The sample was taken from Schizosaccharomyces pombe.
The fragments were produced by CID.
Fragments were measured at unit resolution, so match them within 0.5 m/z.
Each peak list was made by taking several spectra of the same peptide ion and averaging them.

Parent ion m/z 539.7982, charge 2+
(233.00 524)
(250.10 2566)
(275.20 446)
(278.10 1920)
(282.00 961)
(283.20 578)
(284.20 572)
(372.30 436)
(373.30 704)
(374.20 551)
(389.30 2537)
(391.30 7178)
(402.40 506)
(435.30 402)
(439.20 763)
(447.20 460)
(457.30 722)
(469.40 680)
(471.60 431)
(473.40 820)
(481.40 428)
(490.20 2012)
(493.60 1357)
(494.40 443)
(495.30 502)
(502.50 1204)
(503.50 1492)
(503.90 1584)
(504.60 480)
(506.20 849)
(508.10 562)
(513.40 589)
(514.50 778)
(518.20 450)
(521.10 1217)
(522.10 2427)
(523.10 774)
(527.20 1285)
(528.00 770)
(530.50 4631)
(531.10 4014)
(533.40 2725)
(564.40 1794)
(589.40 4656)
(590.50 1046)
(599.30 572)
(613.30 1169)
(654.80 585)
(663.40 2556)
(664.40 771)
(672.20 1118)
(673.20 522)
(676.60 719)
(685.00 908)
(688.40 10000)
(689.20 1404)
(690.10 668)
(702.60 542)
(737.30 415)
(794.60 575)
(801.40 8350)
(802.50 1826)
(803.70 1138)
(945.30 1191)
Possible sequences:
#1 NYIVSLNQK (prob. 99%)
Modifications: none
Formula: C48H79N13O15
Protein match: Uncharacterized protein C57A7.06 (SPAC57A7.06, P87137)
Residues: 230-238
Protein's organism: Schizosaccharomyces pombe
Order taken from the database: N1-Y2, Q8-K9
Assignments:
(233.00 524) = n/a
(250.10 2566) = a2
(275.20 446) = y2
(278.10 1920) = b2
(282.00 961) = n/a
(283.20 578) = n/a
(284.20 572) = n/a
(372.30 436) = y3-NH3
(373.30 704) = b3-H2O
(374.20 551) = n/a
(389.30 2537) = y3
(391.30 7178) = b3
(402.40 506) = n/a
(435.30 402) = n/a
(439.20 763) = n/a
(447.20 460) = n/a
(457.30 722) = n/a
(469.40 680) = n/a
(471.60 431) = n/a
(473.40 820) = b4-NH3
(481.40 428) = n/a
(490.20 2012) = b4
(493.60 1357) = n/a
(494.40 443) = n/a
(495.30 502) = n/a
(502.50 1204) = y4
(503.50 1492) = n/a
(503.90 1584) = n/a
(504.60 480) = n/a
(506.20 849) = n/a
(508.10 562) = n/a
(513.40 589) = n/a
(514.50 778) = n/a
(518.20 450) = n/a
(521.10 1217) = n/a
(522.10 2427) = n/a
(523.10 774) = n/a
(527.20 1285) = n/a
(528.00 770) = n/a
(530.50 4631) = precursor-H2O++
(531.10 4014) = n/a
(533.40 2725) = n/a
(564.40 1794) = n/a
(589.40 4656) = y5
(590.50 1046) = y5 isotope
(599.30 572) = n/a
(613.30 1169) = n/a
(654.80 585) = n/a
(663.40 2556) = n/a
(664.40 771) = n/a
(672.20 1118) = n/a
(673.20 522) = n/a
(676.60 719) = n/a
(685.00 908) = n/a
(688.40 10000) = y6
(689.20 1404) = n/a
(690.10 668) = n/a
(702.60 542) = n/a
(737.30 415) = n/a
(794.60 575) = n/a
(801.40 8350) = y7
(802.50 1826) = y7 isotope
(803.70 1138) = n/a
(945.30 1191) = n/a